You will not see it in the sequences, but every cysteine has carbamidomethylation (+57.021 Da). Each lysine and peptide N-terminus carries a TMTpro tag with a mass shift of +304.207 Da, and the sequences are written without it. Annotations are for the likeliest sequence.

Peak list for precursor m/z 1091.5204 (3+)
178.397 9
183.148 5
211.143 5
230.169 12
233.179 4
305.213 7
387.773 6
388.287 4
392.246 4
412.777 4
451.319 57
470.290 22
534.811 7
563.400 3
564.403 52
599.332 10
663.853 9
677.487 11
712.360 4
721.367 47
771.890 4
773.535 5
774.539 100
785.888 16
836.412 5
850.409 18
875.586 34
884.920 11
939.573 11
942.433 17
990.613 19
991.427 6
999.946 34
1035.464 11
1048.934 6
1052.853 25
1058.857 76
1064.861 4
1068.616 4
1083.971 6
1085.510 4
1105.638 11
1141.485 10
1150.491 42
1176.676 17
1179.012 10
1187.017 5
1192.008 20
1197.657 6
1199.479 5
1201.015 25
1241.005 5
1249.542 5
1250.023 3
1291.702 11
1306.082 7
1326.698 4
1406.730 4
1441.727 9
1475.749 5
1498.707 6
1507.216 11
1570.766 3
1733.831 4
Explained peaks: y1 at 451.32; y2 at 564.40; y3 at 677.49; y4 at 774.54; y4^2+ at 387.77; y5 at 875.59; y6 at 990.61; y7 at 1105.64; y8 at 1176.68; y9 at 1291.70; y10 at 1406.73; b1 at 392.25; b2^2+ at 412.78; b3 at 939.57; b3^2+ at 470.29; b4 at 1068.62; b4^2+ at 534.81; b5 at 1197.66; b5^2+ at 599.33; b6 at 1326.70; b6^2+ at 663.85; b7 at 1441.73; b7^2+ at 721.37; b8 at 1570.77; b8^2+ at 785.89; b9^2+ at 850.41; b11^2+ at 991.43; b12^2+ at 1048.93; b15^2+ at 1199.48; y11-H3PO4 at 1475.75; y13-H3PO4 at 1733.83; b7-H2O^2+ at 712.36; b10-H3PO4^2+ at 884.92; b11-H3PO4^2+ at 942.43; b12-H3PO4^2+ at 999.95; b13-H3PO4^2+ at 1035.46; b15-H3PO4^2+ at 1150.49; b16-H3PO4^2+ at 1201.02; b16-H2O^2+ at 1241.01; b17-H3PO4^2+ at 1249.54; b18-H3PO4^2+ at 1306.08; prec-H3PO4^3+ at 1058.86; prec-H2O^3+ at 1085.51; int(PI-CO) at 183.15; int(PI) at 211.14; tag ion at 305.21
Best candidate: SKDEEEDEES[Phospho]DDADDTPILK
Confidence: 99%
Close rivals: none
Precursor mass error: +2.1 ppm
Bond coverage: 19 of 19
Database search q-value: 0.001
Stretches of unproven order: none

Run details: Sample from Homo sapiens. The study examines the dependency of acute leukemia cells on noncanonical PI3Kγ signaling, including PAK1 as a substrate, and the effects of the PI3Kγ inhibitor eganelisib. These runs are two injections of one TMTpro-18plex multiplexed phosphopeptide-enriched sample, so the conditions are mixed within each run. Sample conditions: extract: phosphopeptide enrichment (Fe-NTA). Cleaved with trypsin. Instrument = Orbitrap Fusion Lumos; fragmentation = HCD.